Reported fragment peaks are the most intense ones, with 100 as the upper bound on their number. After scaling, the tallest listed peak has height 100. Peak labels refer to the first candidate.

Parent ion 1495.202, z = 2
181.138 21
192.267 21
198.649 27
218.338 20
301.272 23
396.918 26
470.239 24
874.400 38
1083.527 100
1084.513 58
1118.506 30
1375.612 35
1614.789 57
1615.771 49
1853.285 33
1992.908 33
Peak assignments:
y9+: 1083.527
y14+: 1614.789
b7+: 874.400
b9+ +ML: 1118.506
b11+ +QE: 1375.612
Peptide: LEKDMQEMLQEPSFSLPYWNFATGK
Reliability: 0.60
Observed mass: 2988.389 Da

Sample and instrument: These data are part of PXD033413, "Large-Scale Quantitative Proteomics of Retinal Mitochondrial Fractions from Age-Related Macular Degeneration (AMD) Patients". Sample: Homo sapiens. Experimental condition: material: retinal pigment epithelium, organelle-enriched fraction; clinical group: no AMD (Minnesota Grading System stage 1). Enzymatic digestion was performed using trypsin. MS/MS acquired on Orbitrap Fusion Lumos.